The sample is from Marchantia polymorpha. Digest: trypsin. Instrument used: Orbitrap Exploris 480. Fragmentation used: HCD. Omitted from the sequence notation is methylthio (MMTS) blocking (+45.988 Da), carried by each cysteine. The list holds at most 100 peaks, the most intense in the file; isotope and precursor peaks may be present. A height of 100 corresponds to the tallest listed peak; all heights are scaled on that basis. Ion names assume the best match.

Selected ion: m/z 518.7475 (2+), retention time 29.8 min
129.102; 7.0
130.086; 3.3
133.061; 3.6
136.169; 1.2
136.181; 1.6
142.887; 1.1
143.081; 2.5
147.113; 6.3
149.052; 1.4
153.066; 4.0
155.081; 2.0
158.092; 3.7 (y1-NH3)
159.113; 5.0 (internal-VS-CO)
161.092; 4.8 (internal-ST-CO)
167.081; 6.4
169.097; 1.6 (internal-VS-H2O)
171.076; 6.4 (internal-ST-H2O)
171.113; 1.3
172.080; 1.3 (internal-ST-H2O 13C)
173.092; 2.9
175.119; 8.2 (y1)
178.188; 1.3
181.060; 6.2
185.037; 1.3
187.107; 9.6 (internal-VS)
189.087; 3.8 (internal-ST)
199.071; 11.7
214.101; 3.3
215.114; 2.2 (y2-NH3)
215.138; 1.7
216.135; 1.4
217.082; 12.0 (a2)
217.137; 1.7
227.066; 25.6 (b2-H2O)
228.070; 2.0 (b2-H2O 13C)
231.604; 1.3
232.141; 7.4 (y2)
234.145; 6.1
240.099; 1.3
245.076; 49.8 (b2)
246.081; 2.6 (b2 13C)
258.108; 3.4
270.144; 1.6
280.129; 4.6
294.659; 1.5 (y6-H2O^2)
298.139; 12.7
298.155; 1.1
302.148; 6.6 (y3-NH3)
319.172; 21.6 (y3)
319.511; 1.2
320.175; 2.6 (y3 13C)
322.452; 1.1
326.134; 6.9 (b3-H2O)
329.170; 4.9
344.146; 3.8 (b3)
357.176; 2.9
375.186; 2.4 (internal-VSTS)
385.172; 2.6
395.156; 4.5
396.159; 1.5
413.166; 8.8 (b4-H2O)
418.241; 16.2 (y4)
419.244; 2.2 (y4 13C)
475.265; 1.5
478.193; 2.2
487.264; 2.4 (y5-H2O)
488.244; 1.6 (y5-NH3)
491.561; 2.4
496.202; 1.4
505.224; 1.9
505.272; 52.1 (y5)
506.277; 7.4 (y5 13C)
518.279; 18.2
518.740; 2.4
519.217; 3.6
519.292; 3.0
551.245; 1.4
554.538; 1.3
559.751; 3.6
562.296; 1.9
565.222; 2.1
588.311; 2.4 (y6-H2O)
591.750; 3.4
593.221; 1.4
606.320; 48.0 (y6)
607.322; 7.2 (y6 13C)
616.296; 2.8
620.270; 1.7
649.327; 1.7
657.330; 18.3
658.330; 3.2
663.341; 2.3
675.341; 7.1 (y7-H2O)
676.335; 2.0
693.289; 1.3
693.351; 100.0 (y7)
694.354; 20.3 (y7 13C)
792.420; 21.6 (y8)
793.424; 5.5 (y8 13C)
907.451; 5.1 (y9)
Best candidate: EDVSTSVSGR
Match confidence: 99%
Other candidates: none found
Theoretical neutral mass: 1035.4833 Da
Precursor mass error: -2.7 ppm
Share of listed intensity explained: 70%
Backbone bonds with an ion: 9 of 9
Precursor neutral mass: 1035.480 Da
Residues whose order the peaks leave open: none